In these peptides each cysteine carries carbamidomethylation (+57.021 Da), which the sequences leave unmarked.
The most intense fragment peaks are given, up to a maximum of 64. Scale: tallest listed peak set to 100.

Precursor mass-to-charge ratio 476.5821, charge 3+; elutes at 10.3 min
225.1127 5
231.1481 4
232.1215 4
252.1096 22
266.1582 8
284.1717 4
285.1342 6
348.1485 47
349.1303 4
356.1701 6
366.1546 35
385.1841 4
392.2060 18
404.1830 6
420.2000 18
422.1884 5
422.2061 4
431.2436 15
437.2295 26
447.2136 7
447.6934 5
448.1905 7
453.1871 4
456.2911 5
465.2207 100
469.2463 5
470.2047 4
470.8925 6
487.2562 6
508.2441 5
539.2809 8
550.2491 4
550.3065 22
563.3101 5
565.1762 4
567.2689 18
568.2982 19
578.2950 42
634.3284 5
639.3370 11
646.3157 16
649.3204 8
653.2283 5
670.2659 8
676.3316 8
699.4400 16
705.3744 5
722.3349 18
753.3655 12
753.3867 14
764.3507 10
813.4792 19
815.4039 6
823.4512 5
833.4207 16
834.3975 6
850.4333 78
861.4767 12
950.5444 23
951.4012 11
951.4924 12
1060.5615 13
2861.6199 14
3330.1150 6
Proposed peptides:
1. HNNVIPNAHFHK [99%]
Monoisotopic mass: 1426.7218 Da
Bonds covered: 9 of 11
Residues the ladder does not order: H1-N2, H11-K12
Peak annotations: y(2) +HK = 284.1717; y(3) +F = 431.2436; y(4) +H = 568.2982; y(5) +A = 639.3370; y(6) +N = 753.3867; y(7) +P = 850.4333; b(2) +HN = 252.1096; b(3) +N = 366.1546; b(4) +V = 465.2207; b(3)-NH3 = 349.1303; b(4)-H2O = 447.2136; b(4)-NH3 = 448.1905; b(8)-NH3++ = 422.2061; a(4) = 437.2295; internal HF = 285.1342; internal AHF = 356.1701; internal PNAH = 420.2000; internal PNAHF = 567.2689

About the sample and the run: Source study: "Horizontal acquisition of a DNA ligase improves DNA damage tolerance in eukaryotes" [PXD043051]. Organism: Adineta vaga. The sample: material: whole animal soluble protein extract. Proteolytic enzyme: trypsin. Recorded on timsTOF Pro.